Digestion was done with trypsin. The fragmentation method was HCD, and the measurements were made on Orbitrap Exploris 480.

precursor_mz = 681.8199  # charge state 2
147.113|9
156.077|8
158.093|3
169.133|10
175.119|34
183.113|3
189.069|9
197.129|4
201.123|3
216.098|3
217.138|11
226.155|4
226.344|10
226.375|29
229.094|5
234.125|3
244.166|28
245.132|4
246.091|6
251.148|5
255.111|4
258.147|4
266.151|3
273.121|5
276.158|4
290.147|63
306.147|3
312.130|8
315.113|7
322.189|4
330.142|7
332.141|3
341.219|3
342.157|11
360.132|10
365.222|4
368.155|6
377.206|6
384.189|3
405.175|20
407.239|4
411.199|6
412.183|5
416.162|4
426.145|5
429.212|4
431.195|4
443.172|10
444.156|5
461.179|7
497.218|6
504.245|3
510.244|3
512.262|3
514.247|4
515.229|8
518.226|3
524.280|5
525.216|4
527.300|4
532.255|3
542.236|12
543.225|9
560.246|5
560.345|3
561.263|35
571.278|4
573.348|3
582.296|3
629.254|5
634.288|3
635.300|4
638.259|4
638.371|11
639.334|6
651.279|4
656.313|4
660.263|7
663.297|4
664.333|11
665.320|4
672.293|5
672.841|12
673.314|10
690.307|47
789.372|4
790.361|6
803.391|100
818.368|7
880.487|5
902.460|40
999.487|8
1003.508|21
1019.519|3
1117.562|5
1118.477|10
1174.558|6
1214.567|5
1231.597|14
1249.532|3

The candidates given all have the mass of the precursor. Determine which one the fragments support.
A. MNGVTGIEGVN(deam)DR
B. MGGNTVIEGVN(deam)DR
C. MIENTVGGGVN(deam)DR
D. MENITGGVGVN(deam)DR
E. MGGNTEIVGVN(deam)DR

B

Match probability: 99%
Annotation:
175.119: y1
290.147: y2
405.175: y3
504.245: y4
561.263: y5
690.307: y6
803.391: y7
902.460: y8
1003.508: y9
1117.562: y10
1174.558: y11
1231.597: y12
189.069: b2
246.091: b3
360.132: b4
461.179: b5
560.246: b6
158.093: y1-NH3
273.121: y2-NH3
672.293: y6-H2O
1214.567: y12-NH3
443.172: b5-H2O
444.156: b5-NH3
542.236: b6-H2O
543.225: b6-NH3
656.313: b7-NH3
332.141: a4
532.255: a6
673.314: prec-NH3 2+
183.113: internal-TV-H2O
201.123: internal-TV
216.098: internal-NT
229.094: internal-GGN
330.142: internal-GGNT